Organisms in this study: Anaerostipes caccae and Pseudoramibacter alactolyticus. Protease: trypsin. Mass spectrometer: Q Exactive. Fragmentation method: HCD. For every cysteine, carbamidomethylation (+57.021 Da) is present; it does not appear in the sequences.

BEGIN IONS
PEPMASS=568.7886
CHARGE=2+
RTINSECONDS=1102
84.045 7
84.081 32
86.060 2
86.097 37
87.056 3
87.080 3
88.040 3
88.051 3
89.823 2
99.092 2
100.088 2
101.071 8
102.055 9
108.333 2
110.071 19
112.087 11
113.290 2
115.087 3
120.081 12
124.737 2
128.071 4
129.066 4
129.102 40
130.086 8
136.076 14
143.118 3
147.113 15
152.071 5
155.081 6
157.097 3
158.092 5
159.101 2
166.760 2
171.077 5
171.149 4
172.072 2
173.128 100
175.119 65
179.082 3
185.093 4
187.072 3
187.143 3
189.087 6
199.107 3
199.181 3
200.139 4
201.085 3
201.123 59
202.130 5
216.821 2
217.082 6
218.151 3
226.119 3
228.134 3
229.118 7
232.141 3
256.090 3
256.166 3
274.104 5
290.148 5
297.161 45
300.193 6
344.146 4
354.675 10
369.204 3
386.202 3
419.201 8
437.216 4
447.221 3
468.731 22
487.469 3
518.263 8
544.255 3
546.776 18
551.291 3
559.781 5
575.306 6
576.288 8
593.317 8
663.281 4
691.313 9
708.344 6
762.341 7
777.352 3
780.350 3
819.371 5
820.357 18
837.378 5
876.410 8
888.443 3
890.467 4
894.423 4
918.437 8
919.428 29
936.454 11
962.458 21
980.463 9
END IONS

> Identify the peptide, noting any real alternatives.
TVVEDFRDR, probability 99%

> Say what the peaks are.
175.119 y1; 290.148 y2; 593.317 y4; 297.161 y4^2; 708.344 y5; 354.675 y5^2; 837.378 y6; 419.201 y6^2; 936.454 y7; 468.731 y7^2; 518.263 y8^2; 201.123 b2; 300.193 b3; 544.255 b5; 962.458 b8; 158.092 y1-NH3; 575.306 y4-H2O; 576.288 y4-NH3; 691.313 y5-NH3; 819.371 y6-H2O; 820.357 y6-NH3; 918.437 y7-H2O; 919.428 y7-NH3; 173.128 a2; 559.781 p-H2O^2; 229.118 internal-VE; 344.146 internal-VED; 84.045 immonium E-H2O; 88.040 immonium D; 102.055 immonium E; 112.087 immonium R-NH3; 120.081 immonium F

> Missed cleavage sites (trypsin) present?
1; cleavage was missed after R7.

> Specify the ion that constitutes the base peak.
m/z 173.128 represents a2, namely the first 2 residues (TV), charge 1+, minus CO.

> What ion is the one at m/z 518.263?
Peak at m/z 518.263, assigned y8^2: the last 8 residues (VVEDFRDR), charge 2+.